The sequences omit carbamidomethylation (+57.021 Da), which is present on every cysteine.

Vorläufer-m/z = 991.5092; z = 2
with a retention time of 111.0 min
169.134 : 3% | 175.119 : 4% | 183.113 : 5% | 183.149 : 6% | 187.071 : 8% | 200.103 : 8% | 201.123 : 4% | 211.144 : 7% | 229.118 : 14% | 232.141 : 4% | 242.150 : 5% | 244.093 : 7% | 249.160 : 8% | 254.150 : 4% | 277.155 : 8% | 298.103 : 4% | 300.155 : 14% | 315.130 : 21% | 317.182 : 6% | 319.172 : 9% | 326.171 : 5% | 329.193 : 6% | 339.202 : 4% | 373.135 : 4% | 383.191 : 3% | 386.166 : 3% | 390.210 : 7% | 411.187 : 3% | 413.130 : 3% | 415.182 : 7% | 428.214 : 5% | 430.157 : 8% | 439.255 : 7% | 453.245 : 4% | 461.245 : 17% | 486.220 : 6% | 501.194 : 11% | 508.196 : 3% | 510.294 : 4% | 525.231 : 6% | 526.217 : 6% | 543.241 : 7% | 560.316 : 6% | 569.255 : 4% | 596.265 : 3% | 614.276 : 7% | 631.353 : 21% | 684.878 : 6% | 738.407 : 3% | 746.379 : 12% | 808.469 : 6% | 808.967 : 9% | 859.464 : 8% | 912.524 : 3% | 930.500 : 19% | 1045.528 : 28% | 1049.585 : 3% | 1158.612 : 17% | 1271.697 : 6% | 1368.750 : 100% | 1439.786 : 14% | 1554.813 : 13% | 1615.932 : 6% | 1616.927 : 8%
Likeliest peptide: LDAQDAPLLDALDAVAASGR
Confidence in the match: near certain
Molecular formula: C84H140N24O31; Calculated monoisotopic mass: 1981.0116 Da; Precursor mass error: -3.9 ppm; Matched intensity: 78%; Bonds covered: 18 of 19; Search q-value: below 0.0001; From protein: Glutamate--cysteine ligase (MXAN_5806, Q1D080); Protein positions: 401-420; Neutral mass: 1981.004 Da
Peaks accounted for: 175.119 y1 | 183.149 int(PL-CO) | 187.071 int(DA) | 200.103 int(AQ) | 201.123 a2 | 211.144 int(PL) | 229.118 b2 | 232.141 y2 | 242.150 int(AVA) | 244.093 int(QD) | 300.155 b3 | 315.130 int(DAQ) | 319.172 y3 | 386.166 int(AQDA) | 390.210 y4 | 411.187 b4-NH3 | 415.182 int(DALD) | 428.214 b4 | 430.157 int(DAQD) | 439.255 int(PLLD) | 461.245 y5 | 510.294 int(PLLDA) | 525.231 b5-H2O | 526.217 b5-NH3 | 543.241 b5 | 560.316 y6 | 596.265 b6-H2O | 614.276 b6 | 631.353 y7 | 684.878 y14++ | 746.379 y8 | 859.464 y9 | 930.500 y10 | 1045.528 y11 | 1158.612 y12 | 1271.697 y13 | 1368.750 y14 | 1439.786 y15 | 1554.813 y16

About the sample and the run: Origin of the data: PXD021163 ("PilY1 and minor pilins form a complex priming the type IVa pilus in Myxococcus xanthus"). The sample comes from Myxococcus xanthus DK 1622. Sample details: strain: DK1622 derivative. Digestion enzyme: trypsin. The instrument was Q Exactive.